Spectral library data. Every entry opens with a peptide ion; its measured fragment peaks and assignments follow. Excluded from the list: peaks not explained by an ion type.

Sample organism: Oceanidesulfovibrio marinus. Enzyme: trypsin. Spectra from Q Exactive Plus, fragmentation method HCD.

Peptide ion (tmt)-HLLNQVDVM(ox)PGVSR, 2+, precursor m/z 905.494
[
110.071; 0.019 <immonium H>
175.119; 0.064 <y1>
230.170; 0.153 <whole tag>
262.150; 0.019 <y2>
339.233; 0.041 <a1>
367.228; 0.213 <b1>
480.312; 0.147 <b2>
498.266; 0.027 <y5-NH3>
515.292; 0.078 <y5>
525.300; 0.019 <b7^2>
593.396; 0.091 <b3>
598.328; 0.024 <y6-CH4SO>
697.397; 0.099 <y7-CH4SO>
707.437; 0.031 <b4>
761.396; 0.075 <y7>
812.425; 0.020 <y8-CH4SO>
835.498; 0.035 <b5>
873.495; 1.000 <precursor-CH4SO^2>
896.488; 0.029 <precursor-H2O^2>
896.986; 0.051 <precursor-NH3^2>
934.561; 0.022 <b6>
1049.593; 0.111 <b7>
1120.668; 0.033 <a8>
1148.661; 0.031 <b8>
1153.591; 0.032 <y11-CH4SO>
1217.590; 0.023 <y11>
1231.695; 0.020 <b9-CH4SO>
1266.677; 0.044 <y12-CH4SO>
1295.697; 0.024 <b9>
1330.684; 0.021 <y12>
1379.760; 0.040 <y13-CH4SO>
1443.754; 0.021 <y13>
]
Assignment confidence: very strong

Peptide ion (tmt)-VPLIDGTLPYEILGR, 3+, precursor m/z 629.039
[
175.119; 0.065 <y1>
229.118; 0.071 <internal ID>
230.170; 0.039 <whole tag>
232.140; 0.072 <y2>
233.128; 0.161 <internal PY-CO>
256.092; 0.174 <internal DGT-H2O>
261.123; 0.108 <internal PY>
274.103; 0.029 <internal DGT>
301.243; 0.060 <a1>
329.238; 0.283 <b1>
345.224; 0.063 <y3>
390.165; 0.144 <internal PYE>
424.237; 0.227 <y7^2>
439.255; 0.031 <internal PLID>
458.308; 0.127 <y4>
503.250; 0.064 <internal LPYE>
511.380; 0.031 <a3>
539.375; 0.467 <b3>
587.351; 0.162 <y5>
652.459; 0.264 <b4>
750.414; 0.158 <y6>
767.486; 0.109 <b5>
824.508; 0.103 <b6>
847.467; 1.000 <y7>
897.559; 0.037 <a7>
907.545; 0.234 <b7-H2O>
925.555; 0.173 <b7>
960.551; 0.048 <y8>
1038.640; 0.043 <b8>
]
Assignment confidence: very strong

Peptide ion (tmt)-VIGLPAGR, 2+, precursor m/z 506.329
[
112.087; 0.136 <immonium R-NH3>
141.102; 0.057 <internal PA-CO>
158.092; 0.256 <y1-NH3>
169.097; 0.084 <internal PA>
175.119; 0.677 <y1>
215.114; 0.244 <y2-NH3>
226.118; 0.111 <internal PAG>
230.170; 0.944 <whole tag>
232.141; 0.057 <y2>
301.243; 0.510 <a1>
329.238; 0.906 <b1>
383.203; 0.513 <y4-NH3>
400.230; 0.230 <y4>
442.322; 0.250 <b2>
497.325; 0.179 <precursor-H2O^2>
499.343; 0.454 <b3>
570.336; 0.405 <y6>
584.434; 0.164 <a4>
612.427; 1.000 <b4>
683.419; 0.787 <y7>
780.515; 0.174 <b6>
837.535; 0.086 <b7>
]
Assignment confidence: very strong

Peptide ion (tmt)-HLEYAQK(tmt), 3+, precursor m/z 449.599
[
101.071; 0.058 <immonium Q>
102.055; 0.107 <immonium E>
110.072; 0.111 <immonium H>
136.076; 1.000 <immonium Y>
184.118; 0.056 <b1^2>
207.113; 0.083 <internal YA-CO>
230.170; 0.409 <whole tag>
235.108; 0.060 <internal YA>
240.660; 0.102 <b2^2>
244.157; 0.125 <y2-NH3^2>
305.181; 0.497 <b3^2>
367.229; 0.650 <b1>
376.275; 0.750 <y1>
386.713; 0.242 <b4^2>
480.312; 0.280 <b2>
487.307; 0.294 <y2-NH3>
504.334; 0.578 <y2>
575.372; 0.346 <y3>
581.361; 0.056 <a3>
609.355; 0.663 <b3>
738.435; 0.141 <y4>
772.420; 0.118 <b4>
]
Assignment confidence: very strong